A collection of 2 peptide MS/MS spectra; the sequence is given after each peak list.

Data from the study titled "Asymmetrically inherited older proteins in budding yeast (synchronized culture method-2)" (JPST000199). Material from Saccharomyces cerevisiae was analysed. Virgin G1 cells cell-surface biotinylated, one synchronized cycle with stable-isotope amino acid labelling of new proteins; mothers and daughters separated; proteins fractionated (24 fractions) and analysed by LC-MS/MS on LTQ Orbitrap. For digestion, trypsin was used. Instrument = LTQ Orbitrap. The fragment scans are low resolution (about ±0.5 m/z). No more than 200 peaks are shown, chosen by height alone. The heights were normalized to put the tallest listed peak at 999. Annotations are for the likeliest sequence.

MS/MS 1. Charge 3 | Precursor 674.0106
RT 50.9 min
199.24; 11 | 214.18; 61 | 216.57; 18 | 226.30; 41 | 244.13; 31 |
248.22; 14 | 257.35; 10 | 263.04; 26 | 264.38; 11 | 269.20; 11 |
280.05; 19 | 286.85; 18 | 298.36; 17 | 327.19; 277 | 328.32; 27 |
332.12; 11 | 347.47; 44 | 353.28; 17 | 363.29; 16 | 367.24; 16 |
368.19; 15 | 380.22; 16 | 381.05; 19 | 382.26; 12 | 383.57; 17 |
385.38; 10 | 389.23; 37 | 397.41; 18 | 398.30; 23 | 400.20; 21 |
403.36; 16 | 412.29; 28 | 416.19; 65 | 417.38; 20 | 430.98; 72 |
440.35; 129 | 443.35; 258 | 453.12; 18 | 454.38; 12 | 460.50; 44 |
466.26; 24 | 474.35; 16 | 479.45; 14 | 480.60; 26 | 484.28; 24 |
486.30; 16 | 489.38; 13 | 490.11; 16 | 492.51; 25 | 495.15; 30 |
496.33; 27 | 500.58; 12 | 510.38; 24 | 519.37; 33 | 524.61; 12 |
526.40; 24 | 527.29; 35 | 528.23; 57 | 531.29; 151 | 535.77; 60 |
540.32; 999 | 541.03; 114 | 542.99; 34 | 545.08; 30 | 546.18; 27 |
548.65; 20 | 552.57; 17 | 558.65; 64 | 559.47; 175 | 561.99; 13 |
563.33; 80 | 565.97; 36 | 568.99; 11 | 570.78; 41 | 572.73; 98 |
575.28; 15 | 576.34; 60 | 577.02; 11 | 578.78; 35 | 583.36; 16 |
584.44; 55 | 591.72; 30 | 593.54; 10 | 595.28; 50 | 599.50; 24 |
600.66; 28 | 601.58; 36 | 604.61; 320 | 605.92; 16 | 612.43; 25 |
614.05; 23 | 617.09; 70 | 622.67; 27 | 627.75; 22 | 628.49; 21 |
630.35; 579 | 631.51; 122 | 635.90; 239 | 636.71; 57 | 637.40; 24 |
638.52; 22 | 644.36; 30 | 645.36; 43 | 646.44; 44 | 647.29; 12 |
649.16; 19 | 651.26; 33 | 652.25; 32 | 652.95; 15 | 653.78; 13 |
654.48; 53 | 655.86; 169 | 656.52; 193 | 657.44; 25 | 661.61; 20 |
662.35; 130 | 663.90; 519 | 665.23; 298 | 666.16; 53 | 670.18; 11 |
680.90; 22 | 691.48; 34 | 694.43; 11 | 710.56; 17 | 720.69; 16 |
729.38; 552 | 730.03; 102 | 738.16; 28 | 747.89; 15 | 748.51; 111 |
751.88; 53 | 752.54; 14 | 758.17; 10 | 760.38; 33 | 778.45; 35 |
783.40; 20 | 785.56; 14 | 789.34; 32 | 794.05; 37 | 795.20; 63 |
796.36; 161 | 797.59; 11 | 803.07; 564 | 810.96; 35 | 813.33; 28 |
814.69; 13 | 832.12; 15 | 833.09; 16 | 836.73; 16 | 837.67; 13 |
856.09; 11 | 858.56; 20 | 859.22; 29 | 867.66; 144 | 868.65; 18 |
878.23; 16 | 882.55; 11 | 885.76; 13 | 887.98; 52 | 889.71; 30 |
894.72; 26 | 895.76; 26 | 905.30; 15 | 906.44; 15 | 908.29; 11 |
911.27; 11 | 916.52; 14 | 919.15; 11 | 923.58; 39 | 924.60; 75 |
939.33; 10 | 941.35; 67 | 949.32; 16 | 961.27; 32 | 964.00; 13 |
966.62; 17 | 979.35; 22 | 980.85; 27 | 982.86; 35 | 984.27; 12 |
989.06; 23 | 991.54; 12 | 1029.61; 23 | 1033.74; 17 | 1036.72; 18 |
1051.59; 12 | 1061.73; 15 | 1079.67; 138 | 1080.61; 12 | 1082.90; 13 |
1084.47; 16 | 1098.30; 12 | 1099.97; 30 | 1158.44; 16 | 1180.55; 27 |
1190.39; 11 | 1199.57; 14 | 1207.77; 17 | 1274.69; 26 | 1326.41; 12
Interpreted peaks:
- y4, 519.37
- y5, 576.34
- y6, 691.48
- y7, 748.51
- y10, 1079.67
- y10^2+, 540.32
- y12^2+, 663.90
- y13^2+, 729.38
- y14^2+, 803.07
- y15^2+, 867.66
- y17^3+, 635.90
- b4, 416.19
- b5, 563.33
- b12^2+, 665.23
- y10-18^2+, 531.29
- b12-18^2+, 656.52
- y8^2+ or y12^3+, 443.35
- b10-18^2+ or y5-17, 559.47
- b4 M+1, 417.38
- y10 M+1, 1080.61
Peptide call: DGNEFMLK(+6.02)PPHGDGLPQR(+6.02)
Match probability: 99%
Next best: none
Error: +3.2 ppm
Intensity explained: 42%
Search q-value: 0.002
Source protein: Aconitate hydratase, mitochondrial (ACO1, P19414)
Protein positions: 515-532
Organism: Saccharomyces cerevisiae

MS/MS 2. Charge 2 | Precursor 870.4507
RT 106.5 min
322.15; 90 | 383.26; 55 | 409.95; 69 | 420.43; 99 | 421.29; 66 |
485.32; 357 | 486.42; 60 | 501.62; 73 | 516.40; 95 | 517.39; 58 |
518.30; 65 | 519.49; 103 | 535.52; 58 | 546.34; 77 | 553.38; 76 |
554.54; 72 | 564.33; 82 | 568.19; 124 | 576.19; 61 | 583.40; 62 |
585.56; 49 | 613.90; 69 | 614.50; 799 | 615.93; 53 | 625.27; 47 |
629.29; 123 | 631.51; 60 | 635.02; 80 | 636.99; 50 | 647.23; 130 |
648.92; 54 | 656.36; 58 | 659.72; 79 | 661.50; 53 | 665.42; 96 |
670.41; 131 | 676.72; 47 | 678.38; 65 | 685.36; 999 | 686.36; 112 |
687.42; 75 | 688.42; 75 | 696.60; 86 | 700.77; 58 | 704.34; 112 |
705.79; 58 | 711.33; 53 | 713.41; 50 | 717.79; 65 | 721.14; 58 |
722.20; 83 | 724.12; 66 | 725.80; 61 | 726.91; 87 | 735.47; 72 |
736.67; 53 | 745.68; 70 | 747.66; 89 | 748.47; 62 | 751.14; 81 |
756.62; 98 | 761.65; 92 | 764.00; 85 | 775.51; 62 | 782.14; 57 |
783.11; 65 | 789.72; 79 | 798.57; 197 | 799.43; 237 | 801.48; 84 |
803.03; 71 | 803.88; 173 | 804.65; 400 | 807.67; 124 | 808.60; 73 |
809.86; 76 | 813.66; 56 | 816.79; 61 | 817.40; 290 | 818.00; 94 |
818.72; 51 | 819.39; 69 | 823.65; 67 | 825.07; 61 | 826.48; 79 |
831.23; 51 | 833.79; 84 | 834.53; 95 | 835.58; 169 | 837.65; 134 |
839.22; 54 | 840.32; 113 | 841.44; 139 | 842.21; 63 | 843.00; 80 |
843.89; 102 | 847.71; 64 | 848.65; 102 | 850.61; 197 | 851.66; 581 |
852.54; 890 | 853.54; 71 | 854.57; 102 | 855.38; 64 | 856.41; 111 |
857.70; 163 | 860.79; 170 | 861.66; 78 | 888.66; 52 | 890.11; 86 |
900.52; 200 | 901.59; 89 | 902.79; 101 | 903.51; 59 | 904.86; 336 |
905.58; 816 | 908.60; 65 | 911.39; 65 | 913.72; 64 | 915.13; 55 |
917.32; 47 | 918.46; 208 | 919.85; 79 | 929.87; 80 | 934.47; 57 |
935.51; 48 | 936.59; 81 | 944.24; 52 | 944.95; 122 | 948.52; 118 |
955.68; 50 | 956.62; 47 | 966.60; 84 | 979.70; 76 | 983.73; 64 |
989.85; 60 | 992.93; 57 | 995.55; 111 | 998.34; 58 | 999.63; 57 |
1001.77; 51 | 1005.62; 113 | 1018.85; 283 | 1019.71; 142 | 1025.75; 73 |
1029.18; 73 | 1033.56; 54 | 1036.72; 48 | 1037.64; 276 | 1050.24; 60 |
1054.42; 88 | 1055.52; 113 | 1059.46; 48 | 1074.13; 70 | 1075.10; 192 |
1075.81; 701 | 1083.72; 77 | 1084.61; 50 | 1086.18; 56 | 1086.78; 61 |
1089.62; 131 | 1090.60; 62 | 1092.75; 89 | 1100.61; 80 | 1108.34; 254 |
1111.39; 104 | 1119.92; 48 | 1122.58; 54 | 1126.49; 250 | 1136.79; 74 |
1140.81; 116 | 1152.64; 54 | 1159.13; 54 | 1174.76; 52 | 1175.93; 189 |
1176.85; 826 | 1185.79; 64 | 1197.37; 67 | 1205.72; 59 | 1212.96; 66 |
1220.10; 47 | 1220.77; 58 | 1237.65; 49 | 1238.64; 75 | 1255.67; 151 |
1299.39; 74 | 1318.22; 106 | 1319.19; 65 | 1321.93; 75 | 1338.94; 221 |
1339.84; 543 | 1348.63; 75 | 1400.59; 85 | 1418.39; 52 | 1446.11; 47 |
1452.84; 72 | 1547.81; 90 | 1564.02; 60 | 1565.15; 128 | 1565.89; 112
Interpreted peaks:
- y6, 804.65
- y7, 905.58
- y8, 1018.85
- y9, 1075.81
- y10, 1176.85
- y11, 1339.84
- b5, 564.33
- b6, 665.42
- b8, 835.58
- b9, 936.59
- y7-17, 888.66
- y8-17, 1001.77
- a11, 1092.75
- y8 M+1, 1019.71
Peptide call: EASIYTGITLAEYFR(+6.02)
Match probability: 99%
Next best: none
Error: -0.3 ppm
Intensity explained: 18%
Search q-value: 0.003
Source protein: V-type proton ATPase catalytic subunit A (VMA1, P17255)
Protein positions: 785-799
Organism: Saccharomyces cerevisiae